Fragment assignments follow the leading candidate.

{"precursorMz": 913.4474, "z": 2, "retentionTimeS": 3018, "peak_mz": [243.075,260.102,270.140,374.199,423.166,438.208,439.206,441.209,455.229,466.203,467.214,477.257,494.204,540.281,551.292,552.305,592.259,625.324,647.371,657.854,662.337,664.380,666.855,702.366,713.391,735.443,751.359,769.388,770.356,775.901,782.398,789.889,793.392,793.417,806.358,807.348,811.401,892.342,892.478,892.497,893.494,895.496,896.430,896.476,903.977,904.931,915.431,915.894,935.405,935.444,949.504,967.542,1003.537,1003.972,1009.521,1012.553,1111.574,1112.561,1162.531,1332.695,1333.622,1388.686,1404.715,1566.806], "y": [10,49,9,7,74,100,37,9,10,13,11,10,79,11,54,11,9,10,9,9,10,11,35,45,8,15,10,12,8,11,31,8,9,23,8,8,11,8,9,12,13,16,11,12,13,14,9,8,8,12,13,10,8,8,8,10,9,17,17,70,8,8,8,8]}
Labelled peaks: 438.208 = y4, 551.292 = y5 +L, 664.380 = y6 +I, 793.417 = y7 +E, 892.497 = y8 +V, 1332.695 = y12, 666.855 = y12++, 702.366 = y13++ +A, 1566.806 = y14 +Y, 260.102 = b2 +MQ, 423.166 = b3 +Y, 494.204 = b4 +A, 806.358 = b7 +PNT, 1162.531 = b10 +QVE, 1388.686 = b12 +IL, 1003.537 = y9-NH3, 552.305 = y10-H2O++, 657.854 = y12-H2O++, 243.075 = b2-NH3, 904.931 = p-NH3++, 441.209 = int(PNTQ), 540.281 = int(PNTQV), 893.494 = y8 iso1
ID: MQYAPNTQVEILPQGH
ID confidence: almost certain, 99%
Mods: none
Precursor mass error: -1.4 ppm
Bonds covered: 9 of 15
Taxon: Homo sapiens
Measured neutral mass: 1824.880 Da
Cleavage: one end was not made by the enzyme
Order not fixed by the main ion series: M1-Q2, P5-T7, P13-H16

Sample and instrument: The sample comes from Homo sapiens. The digesting enzyme was trypsin. Data were collected on autoflex.